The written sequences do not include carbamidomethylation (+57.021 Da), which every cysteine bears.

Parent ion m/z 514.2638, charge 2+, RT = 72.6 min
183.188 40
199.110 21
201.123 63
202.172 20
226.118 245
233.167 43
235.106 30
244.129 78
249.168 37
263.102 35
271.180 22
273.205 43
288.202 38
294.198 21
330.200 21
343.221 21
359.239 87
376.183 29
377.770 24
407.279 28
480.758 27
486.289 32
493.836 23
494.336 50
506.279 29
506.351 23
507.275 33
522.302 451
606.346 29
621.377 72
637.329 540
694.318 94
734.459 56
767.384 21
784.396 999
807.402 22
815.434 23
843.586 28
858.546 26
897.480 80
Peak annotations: {"y2 +LR": 288.20, "y3 +A": 359.24, "y4 +Y": 522.30, "y5 +D": 637.33, "y6 +F": 784.40, "y7 +I": 897.48, "b2 +(+43.01)-SI": 244.13, "b2-H2O": 226.12, "internal YA": 235.11, "internal FD": 263.10, "internal IFD": 376.18}
First choice: (+43.01)-SIFDYALR, 99%
Formula: C47H70N12O14 | Precursor mass error: -0.4 ppm | Matched intensity: 72% | Bonds covered: 6 of 7

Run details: Taxon: Homo sapiens. Sample conditions: strain: BT-474; material: cultured breast cancer cells; extract: full proteome, hydrophilic strong anion exchange fractionation; fraction: 14. Peptides were generated by digestion with trypsin. Fragmented using HCD.